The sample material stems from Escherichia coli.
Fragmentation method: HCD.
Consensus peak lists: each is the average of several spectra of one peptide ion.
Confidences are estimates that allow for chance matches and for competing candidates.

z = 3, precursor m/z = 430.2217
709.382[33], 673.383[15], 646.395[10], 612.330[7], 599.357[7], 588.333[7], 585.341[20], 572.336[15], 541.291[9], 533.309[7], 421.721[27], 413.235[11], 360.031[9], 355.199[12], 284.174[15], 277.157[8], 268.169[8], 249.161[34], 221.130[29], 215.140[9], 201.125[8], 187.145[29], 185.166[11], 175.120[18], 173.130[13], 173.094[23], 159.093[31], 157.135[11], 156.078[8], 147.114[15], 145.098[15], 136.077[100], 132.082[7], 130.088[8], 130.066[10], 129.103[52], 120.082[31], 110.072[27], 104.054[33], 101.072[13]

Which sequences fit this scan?
- YLTAMPAWAHK [almost certain]

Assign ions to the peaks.
| m/z | ion |
|---|---|
| 147.114 | y1 |
| 284.174 | y2 |
| 541.291 | y4 |
| 612.330 | y5 |
| 709.382 | y6 |
| 277.157 | b2 |
| 129.103 | y1-18 |
| 130.088 | y1-17 |
| 249.161 | a2 |
| 145.098 | int(TA-28) |
| 173.094 | int(TA) |
| 187.145 | int(LT-28) |
| 215.140 | int(LT) |
| 104.054 | immonium M |
| 110.072 | immonium H |
| 136.077 | immonium Y |
| 159.093 | immonium W |

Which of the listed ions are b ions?
b2.

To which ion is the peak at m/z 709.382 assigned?
m/z 709.382 = y6; the last 6 residues (PAWAHK), charge 1+.